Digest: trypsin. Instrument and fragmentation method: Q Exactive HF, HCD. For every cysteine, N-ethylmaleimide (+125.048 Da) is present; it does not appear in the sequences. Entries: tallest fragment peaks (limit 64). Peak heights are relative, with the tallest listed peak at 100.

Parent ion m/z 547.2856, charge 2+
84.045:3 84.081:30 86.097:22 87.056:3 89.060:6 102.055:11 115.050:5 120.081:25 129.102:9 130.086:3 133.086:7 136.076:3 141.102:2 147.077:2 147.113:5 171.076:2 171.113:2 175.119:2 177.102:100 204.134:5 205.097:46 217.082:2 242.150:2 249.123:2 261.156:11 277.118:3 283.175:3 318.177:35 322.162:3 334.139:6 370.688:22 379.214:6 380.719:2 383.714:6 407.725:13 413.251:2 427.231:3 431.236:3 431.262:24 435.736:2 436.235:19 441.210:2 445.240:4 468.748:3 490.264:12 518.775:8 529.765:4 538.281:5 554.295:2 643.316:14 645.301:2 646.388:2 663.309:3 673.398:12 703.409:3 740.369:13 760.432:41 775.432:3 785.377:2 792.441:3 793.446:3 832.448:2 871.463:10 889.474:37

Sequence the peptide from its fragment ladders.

Since the precursor at m/z 547.2856 has charge 2+, its neutral mass is 1092.557 Da.

y ions read from the C-terminal end; the starting point is water plus a proton (19.018):
y1 147.113: +128.095 = K
y2 204.134: +57.021 = G
y3 261.156: +57.022 = G
y4 318.177: +57.021 = G
y5 431.262: +113.085 = L/I
y 673.398: +242.136 = a gap consistent with E + L/I, or K + N
y 760.432: +87.034 = S
y 889.474: +129.042 = E
Last y ion to MH+: 204.09 = a gap consistent with F + G

In the b series, reading runs from the N-terminus and begins at a proton (1.007):
b2 205.097: +204.090 = a gap consistent with F + G
b3 334.139: +129.042 = E
b 663.309: +329.170 = a stretch of undetermined residues

Together the steps give [204.090]ES[242.136]LGGGK, with each open stretch written as its mass. Leu and Ile weigh the same, so both are written L.

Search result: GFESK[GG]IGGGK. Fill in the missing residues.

204.090 Da is GF, whose residues add up to 204.090.
242.136 Da is K[GG], whose residues add up to 242.138.
Total: 1092.556 Da calculated, 1092.557 Da from the precursor.

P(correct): 0.99
Explained peaks:
y1	147.113
y2	204.134
y3	261.156
y4	318.177
y5	431.262
y6	673.398
y7	760.432
y7^2	380.719
y8	889.474
y8^2	445.240
y9^2	518.775
b2	205.097
b3	334.139
b5	663.309
y1-H2O	129.102
y1-NH3	130.086
y8-H2O	871.463
y8-H2O^2	436.235
b5-H2O	645.301
a2	177.102
parent-H2O^2	538.281
internal GG-CO	87.056
internal GG	115.050
internal IG	171.113
internal ES	217.082
internal FE-CO	249.123
internal FE	277.118
internal K[GG]IG	413.251
Imm-E-H2O	84.045
Imm-K-NH3	84.081
Imm-L/I	86.097
Imm-E	102.055
Imm-F	120.081